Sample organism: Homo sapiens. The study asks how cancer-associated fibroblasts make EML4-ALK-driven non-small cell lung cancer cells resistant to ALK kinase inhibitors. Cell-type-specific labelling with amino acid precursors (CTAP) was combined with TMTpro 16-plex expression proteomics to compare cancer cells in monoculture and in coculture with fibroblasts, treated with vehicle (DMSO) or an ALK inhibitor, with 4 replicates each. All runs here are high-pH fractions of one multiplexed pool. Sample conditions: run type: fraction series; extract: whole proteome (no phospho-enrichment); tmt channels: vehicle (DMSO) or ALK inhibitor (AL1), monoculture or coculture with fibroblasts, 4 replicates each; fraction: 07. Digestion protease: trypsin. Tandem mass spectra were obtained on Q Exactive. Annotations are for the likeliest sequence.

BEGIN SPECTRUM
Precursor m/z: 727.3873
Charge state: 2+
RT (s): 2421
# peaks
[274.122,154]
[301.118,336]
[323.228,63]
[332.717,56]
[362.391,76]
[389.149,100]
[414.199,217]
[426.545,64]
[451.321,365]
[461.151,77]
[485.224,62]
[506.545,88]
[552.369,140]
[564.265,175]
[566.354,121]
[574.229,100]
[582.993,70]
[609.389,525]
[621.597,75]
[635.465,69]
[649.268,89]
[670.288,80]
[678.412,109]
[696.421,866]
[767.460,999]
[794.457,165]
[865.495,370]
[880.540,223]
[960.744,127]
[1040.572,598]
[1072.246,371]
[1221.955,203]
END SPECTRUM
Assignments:
ion	m/z
int LC(+57.02)	274.122
b3	301.118
int DLC(+57.02)	389.149
b4	414.199
y1	451.321
y2	552.369
b5	574.229
y3	609.389
b6-NH3	670.288
y4-H2O	678.412
y4	696.421
y5	767.460
y6	880.540
y7	1040.572
Best hit: NADLC(+57.02)IASGTK(+304.21) (0.99)
Mods: carbamidomethylation on C5 and a TMTpro tag on K11
Elemental formula: C54[13C]7H105N15[15N]2O21S
Mass error: +2.3 ppm
From protein: Recombining binding protein suppressor of hairless (RBPJ, Q06330)
Organism: Homo sapiens
Order taken from the database: N1-D3